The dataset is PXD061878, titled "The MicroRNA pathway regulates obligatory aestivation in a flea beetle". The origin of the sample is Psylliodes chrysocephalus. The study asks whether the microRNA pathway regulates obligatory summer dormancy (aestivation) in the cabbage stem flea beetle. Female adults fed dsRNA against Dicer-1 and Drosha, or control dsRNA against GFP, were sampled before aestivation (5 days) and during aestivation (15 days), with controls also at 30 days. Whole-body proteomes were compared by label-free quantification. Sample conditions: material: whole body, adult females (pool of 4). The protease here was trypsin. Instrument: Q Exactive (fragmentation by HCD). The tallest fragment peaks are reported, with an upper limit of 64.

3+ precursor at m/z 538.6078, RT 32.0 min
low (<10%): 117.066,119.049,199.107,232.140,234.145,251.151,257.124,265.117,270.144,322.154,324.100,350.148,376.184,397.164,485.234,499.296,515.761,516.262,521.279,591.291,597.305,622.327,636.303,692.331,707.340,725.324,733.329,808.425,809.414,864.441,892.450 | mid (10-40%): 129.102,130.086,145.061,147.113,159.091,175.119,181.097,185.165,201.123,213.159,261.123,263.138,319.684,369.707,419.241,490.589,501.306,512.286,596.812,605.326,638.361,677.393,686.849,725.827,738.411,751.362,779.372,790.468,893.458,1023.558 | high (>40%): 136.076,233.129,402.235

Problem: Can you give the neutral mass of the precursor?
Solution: Applying (m/z − 1.00728) × 3 yields 1612.802 Da.

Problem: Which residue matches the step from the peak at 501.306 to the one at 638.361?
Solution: The spacing comes out at 137.055. That corresponds to histidine (H), residue mass 137.059.

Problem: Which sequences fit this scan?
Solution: GSPYWTNAVHVPASK (99%)

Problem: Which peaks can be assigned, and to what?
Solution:
136.08: imm. Y
233.13: PY-CO internal
402.24: y4+
490.59: y13+++
605.33: y11++
129.10: y1-H2O+
261.12: PY internal
638.36: y6+
159.09: imm. W
319.68: y6++
686.85: y12++
512.29: y10++
147.11: y1+
145.06: b2+
501.31: y5+
130.09: y1-NH3+
596.81: y11-NH3++
1023.56: y10+
790.47: y8-H2O+
234.15: y2+
117.07: a2+
350.15: YW internal
322.15: YW-CO internal
733.33: PYWTNA internal
251.15: y5++